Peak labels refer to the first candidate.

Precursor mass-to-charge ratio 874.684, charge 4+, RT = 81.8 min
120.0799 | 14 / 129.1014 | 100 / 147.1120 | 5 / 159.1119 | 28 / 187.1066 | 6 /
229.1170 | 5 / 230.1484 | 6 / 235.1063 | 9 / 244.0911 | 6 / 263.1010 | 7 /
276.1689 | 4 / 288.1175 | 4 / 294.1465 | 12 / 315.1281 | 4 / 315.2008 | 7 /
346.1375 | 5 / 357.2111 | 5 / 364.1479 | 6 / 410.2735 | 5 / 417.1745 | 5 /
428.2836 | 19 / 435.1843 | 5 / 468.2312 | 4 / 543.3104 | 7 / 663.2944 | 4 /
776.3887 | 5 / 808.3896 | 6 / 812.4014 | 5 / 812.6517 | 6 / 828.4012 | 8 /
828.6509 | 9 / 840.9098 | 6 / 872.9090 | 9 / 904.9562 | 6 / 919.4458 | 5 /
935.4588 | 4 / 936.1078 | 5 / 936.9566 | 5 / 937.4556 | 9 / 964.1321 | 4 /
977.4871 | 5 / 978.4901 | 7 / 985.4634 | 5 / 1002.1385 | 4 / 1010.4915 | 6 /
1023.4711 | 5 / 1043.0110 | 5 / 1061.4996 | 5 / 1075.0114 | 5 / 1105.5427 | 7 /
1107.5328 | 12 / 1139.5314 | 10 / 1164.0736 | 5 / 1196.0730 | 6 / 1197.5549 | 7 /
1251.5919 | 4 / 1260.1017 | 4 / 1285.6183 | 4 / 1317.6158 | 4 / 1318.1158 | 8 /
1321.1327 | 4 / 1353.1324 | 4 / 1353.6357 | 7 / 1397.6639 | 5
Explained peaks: 120.0799 (immonium F), 129.1014 (y1-H2O+), 147.1120 (y1+), 159.1119 (a2+), 187.1066 (b2+), 229.1170 (internal ID), 230.1484 (y2-CH4SO+), 235.1063 (internal FS), 244.0911 (internal DQ), 263.1010 (internal DF), 276.1689 (internal FK), 288.1175 (internal TAD), 294.1465 (y2+), 315.1281 (internal ADQ), 315.2008 (b3+), 346.1375 (internal DFT-H2O), 357.2111 (internal KID), 364.1479 (internal DFT), 410.2735 (b4-H2O+), 428.2836 (b4+), 435.1843 (internal DFTA), 468.2312 (y8++), 543.3104 (b5+), 776.3887 (y14-CH4SO++), 808.3896 (y14++), 812.4014 (b14++), 840.9098 (y15-CH4SO++), 872.9090 (y15++), 904.9562 (y16-CH4SO++), 935.4588 (y8+), 936.1078 (y24+++), 936.9566 (y16++), 937.4556 (y16++ iso1), 977.4871 (b9+), 978.4901 (y17-CH4SO++), 1010.4915 (y17++), 1023.4711 (y26+++), 1043.0110 (y18-CH4SO++), 1075.0114 (y18++), 1105.5427 (b10+), 1107.5328 (y19-CH4SO++), 1139.5314 (y19++), 1164.0736 (y20-CH4SO++), 1196.0730 (y20++), 1197.5549 (y10+), 1251.5919 (y21-NH3++), 1260.1017 (y21++), 1285.6183 (y22-CH4SO++), 1317.6158 (y22++), 1318.1158 (y22++ iso1), 1321.1327 (y23-CH4SO++), 1353.1324 (y23++), 1353.6357 (y23++ iso1), 1397.6639 (y12+)
Best hit: SVKIDFTADQIEEFKEAFSLFDRTPTGEM(ox)K
Probability: 99%
Next best: none
Formula: C156H239N37O52S; Theoretical neutral mass: 3494.6916 Da; Intensity explained: 89%; From protein: Myosin light chain 4 (MYL4, P12829); Species: Homo sapiens; Observed mass: 3494.707 Da; Residues whose order the peaks leave open: S1-V2, A17-F18, S19-L20, F21-D22, R23-E28

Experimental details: Sample species: Homo sapiens. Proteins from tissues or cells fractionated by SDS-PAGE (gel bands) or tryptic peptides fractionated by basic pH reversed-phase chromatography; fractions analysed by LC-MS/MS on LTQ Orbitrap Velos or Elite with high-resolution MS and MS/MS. Sample conditions: clinical group: histologically normal; time: fetal; material: heart; extract: basic reversed-phase peptide fractionation; method: basic reversed-phase fractionation, LTQ Orbitrap Elite; fraction: 19. Peptides were produced with trypsin as the protease. Acquired with HCD fragmentation.